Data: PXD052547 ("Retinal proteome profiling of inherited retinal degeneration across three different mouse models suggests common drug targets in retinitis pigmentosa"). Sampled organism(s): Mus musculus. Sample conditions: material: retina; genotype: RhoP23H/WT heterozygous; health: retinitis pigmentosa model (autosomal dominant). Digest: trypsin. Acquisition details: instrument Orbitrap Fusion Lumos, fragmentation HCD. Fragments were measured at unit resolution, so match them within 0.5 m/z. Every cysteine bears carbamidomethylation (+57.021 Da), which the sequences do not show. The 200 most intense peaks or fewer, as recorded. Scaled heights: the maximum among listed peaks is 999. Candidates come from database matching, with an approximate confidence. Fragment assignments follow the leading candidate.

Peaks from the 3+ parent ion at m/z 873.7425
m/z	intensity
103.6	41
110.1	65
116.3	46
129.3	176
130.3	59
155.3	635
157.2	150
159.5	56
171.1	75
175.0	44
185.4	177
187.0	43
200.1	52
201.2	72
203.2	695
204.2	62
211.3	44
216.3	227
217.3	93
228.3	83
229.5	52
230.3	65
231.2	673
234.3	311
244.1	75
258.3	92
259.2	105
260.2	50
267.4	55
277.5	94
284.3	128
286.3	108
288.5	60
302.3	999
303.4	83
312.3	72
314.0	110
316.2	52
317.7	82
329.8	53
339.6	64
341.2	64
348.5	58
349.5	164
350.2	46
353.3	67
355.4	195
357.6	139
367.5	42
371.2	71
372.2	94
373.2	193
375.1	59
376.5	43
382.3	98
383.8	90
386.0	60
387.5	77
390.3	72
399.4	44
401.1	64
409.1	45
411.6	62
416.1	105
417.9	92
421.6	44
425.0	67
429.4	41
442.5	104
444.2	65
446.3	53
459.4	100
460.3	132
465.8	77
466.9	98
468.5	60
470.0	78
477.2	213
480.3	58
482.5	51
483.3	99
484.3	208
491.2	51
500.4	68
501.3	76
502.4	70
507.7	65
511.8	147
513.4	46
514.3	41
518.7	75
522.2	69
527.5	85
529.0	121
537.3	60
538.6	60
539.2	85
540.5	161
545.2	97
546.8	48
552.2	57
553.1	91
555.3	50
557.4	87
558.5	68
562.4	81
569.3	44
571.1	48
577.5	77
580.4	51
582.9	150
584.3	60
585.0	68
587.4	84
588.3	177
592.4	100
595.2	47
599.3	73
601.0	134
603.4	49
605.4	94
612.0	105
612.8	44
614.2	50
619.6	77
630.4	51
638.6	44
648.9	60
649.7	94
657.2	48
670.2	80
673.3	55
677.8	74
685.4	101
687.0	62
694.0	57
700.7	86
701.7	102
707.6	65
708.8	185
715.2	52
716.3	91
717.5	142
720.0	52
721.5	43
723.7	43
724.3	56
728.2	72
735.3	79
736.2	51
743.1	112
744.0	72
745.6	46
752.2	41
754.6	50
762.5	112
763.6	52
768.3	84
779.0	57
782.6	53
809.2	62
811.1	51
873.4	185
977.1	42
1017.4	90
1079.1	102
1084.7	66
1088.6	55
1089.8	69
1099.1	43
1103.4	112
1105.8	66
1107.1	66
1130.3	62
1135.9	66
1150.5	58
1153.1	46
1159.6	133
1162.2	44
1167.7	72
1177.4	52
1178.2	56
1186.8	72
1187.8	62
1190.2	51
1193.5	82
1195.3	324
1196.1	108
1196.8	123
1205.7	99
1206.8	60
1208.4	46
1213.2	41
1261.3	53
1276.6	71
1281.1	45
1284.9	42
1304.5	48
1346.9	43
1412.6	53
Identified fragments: 234.3 y2 +SK; 477.2 y4 +QD; 605.4 y5 +Q; 1205.7 y10; 1276.6 y11 +A; 612.0 y16^3+; 1017.4 y18^2+ +LS; 1103.4 y20^2+ +GD; 1159.6 y21^2+ +L; 1195.3 y22^2+ +A; 231.2 b2 +VM; 302.3 b3 +A; 587.4 b6 +LGD; 700.7 b7 +L; 1193.5 b22^2+; 129.3 y1-18; 216.3 y2-18; 459.4 y4-18; 460.3 y4-17; 588.3 y5-17; 284.3 b3-18; 203.2 a2; 1206.8 y10 13C
Proposed peptides: {"VMALGDLSKPSEDAVEENEQQDSK": "very strong, 99%"}
Modified residues: none | Chemical formula: C107H175N29O45S | Calculated monoisotopic mass: 2618.2018 Da | Bond coverage: 11 of 23 | Protein match: Sodium/potassium/calcium exchanger 1 (Slc24a1, Q91WD8) | Taxon: Mus musculus | Observed mass: 2618.206 Da | Residues whose order the peaks leave open: V1-M2, G5-D6, K9-D13, V15-E19, Q21-D22, S23-K24